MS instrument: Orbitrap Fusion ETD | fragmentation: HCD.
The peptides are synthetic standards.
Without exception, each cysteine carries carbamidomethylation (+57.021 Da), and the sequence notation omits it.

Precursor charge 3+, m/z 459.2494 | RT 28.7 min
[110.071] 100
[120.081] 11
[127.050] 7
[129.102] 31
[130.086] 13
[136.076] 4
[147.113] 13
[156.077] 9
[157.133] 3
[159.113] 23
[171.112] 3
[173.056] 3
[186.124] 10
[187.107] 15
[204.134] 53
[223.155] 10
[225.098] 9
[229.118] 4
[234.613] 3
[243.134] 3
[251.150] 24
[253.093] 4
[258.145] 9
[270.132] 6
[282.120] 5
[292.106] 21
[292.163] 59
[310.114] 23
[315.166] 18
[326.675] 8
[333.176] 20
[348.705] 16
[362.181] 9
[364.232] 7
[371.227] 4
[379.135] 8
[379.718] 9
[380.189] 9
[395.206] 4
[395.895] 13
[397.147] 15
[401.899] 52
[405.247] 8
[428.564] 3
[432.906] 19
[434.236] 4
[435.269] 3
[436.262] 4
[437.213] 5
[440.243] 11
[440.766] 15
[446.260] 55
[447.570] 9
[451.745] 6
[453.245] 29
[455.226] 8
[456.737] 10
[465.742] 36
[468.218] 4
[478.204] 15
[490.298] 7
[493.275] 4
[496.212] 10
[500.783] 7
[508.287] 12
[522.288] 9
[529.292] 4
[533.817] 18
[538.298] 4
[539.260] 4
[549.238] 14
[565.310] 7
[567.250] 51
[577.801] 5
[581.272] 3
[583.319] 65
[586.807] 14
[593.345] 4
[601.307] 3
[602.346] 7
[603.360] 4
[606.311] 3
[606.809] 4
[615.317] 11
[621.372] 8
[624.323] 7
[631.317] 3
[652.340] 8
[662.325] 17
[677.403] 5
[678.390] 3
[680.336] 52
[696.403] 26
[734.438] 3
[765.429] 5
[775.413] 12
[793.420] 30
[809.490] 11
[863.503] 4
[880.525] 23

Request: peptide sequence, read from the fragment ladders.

Since the precursor at m/z 459.2494 has charge 3+, its neutral mass is 1374.726 Da.

The y-ion series, read from the C-terminus, with a start of 19.018 (water plus a proton):
y1 147.113: +128.095 = K
y2 204.134: +57.021 = G
y3 333.176: +129.042 = E
y4 446.260: +113.084 = L/I
y5 583.319: +137.059 = H
y6 696.403: +113.084 = L/I
y7 809.490: +113.087 = L/I
y8 880.525: +71.035 = A
Remaining mass between the last y ion and MH+: 495.21 = a gap, not read here

b series, N-terminal end first, starting from the mass of a proton (1.007):
b2 173.056: +172.049 = maybe D + G; order not shown
b3 310.114: +137.058 = H
b4 397.147: +87.033 = S
b5 496.212: +99.065 = V
b6 567.250: +71.038 = A
b7 680.336: +113.086 = L/I
b8 793.420: +113.084 = L/I

Sequence with mass gaps: [172.049]HSVALLHLEGK. Each L may be isoleucine.

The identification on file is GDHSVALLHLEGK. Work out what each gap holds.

GD weighs 172.048, for the gap of 172.049.
The whole peptide comes to 1374.726 Da, against 1374.726 measured.

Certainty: 99%
Peak labels:
- y1, 147.113
- y2, 204.134
- y3, 333.176
- y4, 446.260
- y5, 583.319
- y5^2+, 292.163
- y6, 696.403
- y6^2+, 348.705
- y7, 809.490
- y7^2+, 405.247
- y8, 880.525
- y8^2+, 440.766
- y9^2+, 490.298
- y10^2+, 533.817
- y11^2+, 602.346
- y11^3+, 401.899
- y12^3+, 440.243
- b2, 173.056
- b3, 310.114
- b4, 397.147
- b5, 496.212
- b6, 567.250
- b7, 680.336
- b8, 793.420
- b9^2+, 465.742
- b10^2+, 522.288
- b11^2+, 586.807
- b12^2+, 615.317
- y1-H2O, 129.102
- y1-NH3, 130.086
- y2-H2O, 186.124
- y2-NH3, 187.107
- y3-H2O, 315.166
- y5-H2O, 565.310
- y6-H2O, 678.390
- y8-NH3, 863.503
- y11-H2O^2+, 593.345
- b3-H2O, 292.106
- b4-H2O, 379.135
- b5-H2O, 478.204
- b6-H2O, 549.238
- b7-H2O, 662.325
- b8-H2O, 775.413
- b9-H2O^2+, 456.737
- b11-H2O^2+, 577.801
- b12-H2O^2+, 606.311
- a3, 282.120
- a5, 468.218
- a6, 539.260
- a7, 652.340
- a8, 765.429
- prec-H2O^3+, 453.245
- internal VA, 171.112
- internal LH-CO, 223.155
- internal HS, 225.098
- internal LE, 243.134
- internal LH, 251.150
- internal DH, 253.093
- internal SVA, 258.145
- internal HLE-H2O, 362.181
- internal LLH, 364.232
- internal SVAL, 371.227
- internal HLE, 380.189
- internal HSVA, 395.206
- internal ALLH, 435.269
- internal HLEG, 437.213
- internal LHLE, 493.275
- imm. H, 110.071
- b12-H2O^2+ isotope, 606.809